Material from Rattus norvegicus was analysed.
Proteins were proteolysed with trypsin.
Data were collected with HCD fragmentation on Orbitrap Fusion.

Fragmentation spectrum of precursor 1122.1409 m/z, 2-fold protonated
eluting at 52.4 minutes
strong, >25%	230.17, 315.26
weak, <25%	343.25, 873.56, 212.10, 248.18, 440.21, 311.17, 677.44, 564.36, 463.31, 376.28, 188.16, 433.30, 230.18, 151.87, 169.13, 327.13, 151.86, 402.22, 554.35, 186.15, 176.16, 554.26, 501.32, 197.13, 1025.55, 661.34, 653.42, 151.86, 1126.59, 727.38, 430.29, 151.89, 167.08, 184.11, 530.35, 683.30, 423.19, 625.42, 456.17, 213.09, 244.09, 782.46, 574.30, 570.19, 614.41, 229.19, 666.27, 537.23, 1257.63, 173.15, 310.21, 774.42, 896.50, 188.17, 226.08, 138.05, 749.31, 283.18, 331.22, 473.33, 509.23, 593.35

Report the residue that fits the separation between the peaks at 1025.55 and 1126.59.
A gap of 101.04 fits threonine (T), residue mass 101.05.

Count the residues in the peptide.
Residues: 16.

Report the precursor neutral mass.
That works out to 2242.267 Da: (m/z − 1.00728) × 2.

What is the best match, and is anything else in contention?
[TMT6plex]-IPNVENETMIPVLTSK[TMT6plex]
Match confidence: 99%

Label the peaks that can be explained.
y1 376.28
y2 463.31
y3 564.36
y4 677.44
y6 873.56
b1 343.25
b3 554.35
b4 653.42
b5 782.46
b6 896.50
b7 1025.55
b8 1126.59
b9 1257.63
a1 315.26
a4 625.42
internal-IPV 310.21
internal-PNV 311.17
internal-PNVE 440.21
internal-PNVEN 554.26
internal-PNVENE 683.30
intact tag 230.17

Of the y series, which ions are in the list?
y1, y2, y3, y4 and y6.

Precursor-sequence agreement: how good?
The computed m/z is 1122.1397; the error is therefore +1.1 ppm.

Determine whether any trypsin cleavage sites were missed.
It has none.

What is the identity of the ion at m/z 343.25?
m/z 343.25 is due to b1, that is, the first residue (I), charge 1+.